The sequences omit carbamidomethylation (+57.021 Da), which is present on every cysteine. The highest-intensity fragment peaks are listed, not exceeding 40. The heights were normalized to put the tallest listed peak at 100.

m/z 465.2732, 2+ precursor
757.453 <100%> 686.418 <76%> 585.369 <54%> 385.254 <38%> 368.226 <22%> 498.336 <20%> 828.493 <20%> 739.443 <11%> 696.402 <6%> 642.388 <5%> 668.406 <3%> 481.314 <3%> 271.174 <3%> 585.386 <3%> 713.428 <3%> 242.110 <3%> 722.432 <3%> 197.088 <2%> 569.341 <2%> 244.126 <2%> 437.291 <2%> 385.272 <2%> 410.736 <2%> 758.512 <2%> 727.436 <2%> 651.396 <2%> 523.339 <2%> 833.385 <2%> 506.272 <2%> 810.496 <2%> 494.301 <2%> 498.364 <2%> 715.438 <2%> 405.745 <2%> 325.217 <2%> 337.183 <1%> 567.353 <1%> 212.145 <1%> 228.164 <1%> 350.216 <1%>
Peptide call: TAATSLPLR
Confidence: 0.99
Modifications: none
Molecular formula: C40H72N12O13
Precursor neutral mass: 928.532 Da
Order not shown by the fragments: P7-R9
Matched peaks:
757.453 <100%>[y7] 686.418 <76%>[y6] 585.369 <54%>[y5] 385.254 <38%>[y3] 368.226 <22%>[y3-NH3] 498.336 <20%>[y4] 828.493 <20%>[y8] 739.443 <11%>[y7-H2O] 696.402 <6%>[n/a] 642.388 <5%>[n/a] 668.406 <3%>[y6-H2O] 481.314 <3%>[y4-NH3] 271.174 <3%>[y2-NH3] 585.386 <3%>[n/a] 713.428 <3%>[n/a] 242.110 <3%>[n/a] 722.432 <3%>[n/a] 197.088 <2%>[n/a] 569.341 <2%>[n/a] 244.126 <2%>[b3] 437.291 <2%>[n/a] 385.272 <2%>[n/a] 410.736 <2%>[n/a] 758.512 <2%>[n/a] 727.436 <2%>[n/a] 651.396 <2%>[n/a] 523.339 <2%>[n/a] 833.385 <2%>[n/a] 506.272 <2%>[n/a] 810.496 <2%>[n/a] 494.301 <2%>[n/a] 498.364 <2%>[n/a] 715.438 <2%>[n/a] 405.745 <2%>[y8-H2O++] 325.217 <2%>[n/a] 337.183 <1%>[n/a] 567.353 <1%>[y5-H2O] 212.145 <1%>[n/a] 228.164 <1%>[n/a] 350.216 <1%>[n/a]

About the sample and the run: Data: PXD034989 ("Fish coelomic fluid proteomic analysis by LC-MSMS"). The proteins were cleaved with trypsin. Spectra from timsTOF Pro.